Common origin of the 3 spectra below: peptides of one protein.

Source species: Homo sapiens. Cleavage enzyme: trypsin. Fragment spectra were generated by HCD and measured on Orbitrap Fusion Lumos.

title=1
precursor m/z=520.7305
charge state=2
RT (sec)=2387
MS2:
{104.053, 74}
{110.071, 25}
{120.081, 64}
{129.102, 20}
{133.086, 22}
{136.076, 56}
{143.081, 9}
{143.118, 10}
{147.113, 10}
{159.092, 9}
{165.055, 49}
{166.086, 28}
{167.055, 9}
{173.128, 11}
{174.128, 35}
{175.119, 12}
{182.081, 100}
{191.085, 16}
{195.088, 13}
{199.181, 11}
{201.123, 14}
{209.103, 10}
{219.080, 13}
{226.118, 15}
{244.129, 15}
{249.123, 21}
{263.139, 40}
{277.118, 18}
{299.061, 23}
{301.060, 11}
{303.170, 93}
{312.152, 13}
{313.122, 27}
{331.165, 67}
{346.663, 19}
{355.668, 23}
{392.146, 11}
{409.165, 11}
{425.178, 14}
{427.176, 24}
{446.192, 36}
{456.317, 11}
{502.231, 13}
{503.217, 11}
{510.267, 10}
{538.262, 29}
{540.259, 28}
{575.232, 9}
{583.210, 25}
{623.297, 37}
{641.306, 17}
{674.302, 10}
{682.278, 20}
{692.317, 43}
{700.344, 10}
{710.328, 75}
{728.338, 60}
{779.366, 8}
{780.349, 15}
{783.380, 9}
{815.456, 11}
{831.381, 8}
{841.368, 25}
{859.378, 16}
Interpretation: HGMTLTSMY
Reliability: 99%
Assigned peaks: {"y1+": 182.081, "b7-H2O+": 710.328, "imm(M)": 104.053, "b7+": 728.338, "imm(Y)": 136.076, "b6-H2O+": 623.297, "b5+": 540.259, "y2+": 313.122, "imm(H)": 110.071, "b8-H2O+": 841.368, "b4+": 427.176, "b7-H2O++": 355.668, "b6+": 641.306, "b8+": 859.378, "b6-H2O++": 312.152, "b2+": 195.088, "b4-H2O+": 409.165, "a7+": 700.344, "a8+": 831.381}

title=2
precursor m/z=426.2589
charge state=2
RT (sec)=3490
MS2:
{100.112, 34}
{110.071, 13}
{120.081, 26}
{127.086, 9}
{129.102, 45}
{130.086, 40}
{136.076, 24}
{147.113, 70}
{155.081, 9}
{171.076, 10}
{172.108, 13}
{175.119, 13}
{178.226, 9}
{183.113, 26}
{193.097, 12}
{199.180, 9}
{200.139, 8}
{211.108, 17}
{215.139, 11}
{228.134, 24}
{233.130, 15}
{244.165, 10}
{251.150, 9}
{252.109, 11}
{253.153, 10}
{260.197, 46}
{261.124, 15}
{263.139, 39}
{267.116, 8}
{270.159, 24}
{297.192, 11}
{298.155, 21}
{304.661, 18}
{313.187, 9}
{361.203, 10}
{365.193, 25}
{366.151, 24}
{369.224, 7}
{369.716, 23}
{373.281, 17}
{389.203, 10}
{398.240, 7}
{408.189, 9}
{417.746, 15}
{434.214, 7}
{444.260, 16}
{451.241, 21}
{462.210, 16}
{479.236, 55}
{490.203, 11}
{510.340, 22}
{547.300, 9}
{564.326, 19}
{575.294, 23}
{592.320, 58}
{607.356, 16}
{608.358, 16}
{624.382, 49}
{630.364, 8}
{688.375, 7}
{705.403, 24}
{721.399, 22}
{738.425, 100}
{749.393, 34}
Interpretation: LNNHILK
Reliability: 99%
Assigned peaks: {"y6+": 738.425, "y1+": 147.113, "b5+": 592.320, "b4+": 479.236, "y5+": 624.382, "y2+": 260.197, "y1-H2O+": 129.102, "y1-NH3+": 130.086, "NHI internal": 365.193, "b2+": 228.134, "NNH internal": 366.151, "b6+": 705.403, "y6++": 369.716, "b5-NH3+": 575.294, "y6-NH3+": 721.399, "y4+": 510.340, "a4+": 451.241, "a5+": 564.326, "y3+": 373.281, "b2-NH3+": 211.108, "b4-NH3+": 462.210, "y5-NH3+": 607.356, "precursor-NH3++": 417.746, "imm(H)": 110.071, "NH internal": 252.109, "y6-NH3++": 361.203, "HI internal": 251.150, "a2+": 200.139, "b6-NH3+": 688.375}

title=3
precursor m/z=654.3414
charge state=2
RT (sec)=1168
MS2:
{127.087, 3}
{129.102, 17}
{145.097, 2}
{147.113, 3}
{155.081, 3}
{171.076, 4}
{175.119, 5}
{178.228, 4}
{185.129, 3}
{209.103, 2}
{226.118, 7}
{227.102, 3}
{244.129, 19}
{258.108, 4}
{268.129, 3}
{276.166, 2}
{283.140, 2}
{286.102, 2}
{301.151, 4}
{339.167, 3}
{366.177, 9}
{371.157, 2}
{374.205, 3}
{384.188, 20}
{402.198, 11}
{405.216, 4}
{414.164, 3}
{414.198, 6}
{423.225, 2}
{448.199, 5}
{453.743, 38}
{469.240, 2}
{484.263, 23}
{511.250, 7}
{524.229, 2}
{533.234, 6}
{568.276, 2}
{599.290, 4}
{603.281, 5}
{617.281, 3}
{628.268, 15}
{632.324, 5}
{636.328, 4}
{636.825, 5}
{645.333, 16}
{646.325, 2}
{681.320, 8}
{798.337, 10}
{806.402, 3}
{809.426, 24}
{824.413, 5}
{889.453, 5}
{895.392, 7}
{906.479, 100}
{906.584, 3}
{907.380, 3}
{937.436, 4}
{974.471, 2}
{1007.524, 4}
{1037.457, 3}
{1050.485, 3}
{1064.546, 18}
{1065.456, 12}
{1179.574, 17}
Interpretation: KDGTPPIDAHTR
Reliability: 99%
Assigned peaks: {"y8+": 906.479, "y8++": 453.743, "y7+": 809.426, "y4+": 484.263, "b4-H2O+": 384.188, "b2+": 244.129, "y10+": 1064.546, "y11+": 1179.574, "precursor-H2O++": 645.333, "b4+": 402.198, "b2-H2O+": 226.118, "y1+": 175.119, "b8+": 824.413, "y8-NH3+": 889.453, "y9+": 1007.524, "y5+": 599.290, "y7++": 405.216, "b3+": 301.151, "b8-H2O+": 806.402, "a4+": 374.205, "b2-NH3+": 227.102, "b3-H2O+": 283.140, "AH internal": 209.103, "PPID internal": 423.225, "DGTP internal": 371.157, "y2+": 276.166}

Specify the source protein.
Transforming growth factor-beta-induced protein ig-h3 (TGFBI, Q15582).

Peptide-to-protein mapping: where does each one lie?
HGMTLTSMY (187-195), LNNHILK (307-313), KDGTPPIDAHTR (421-432).

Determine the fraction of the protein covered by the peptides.
28 of 683 residues covered (4%).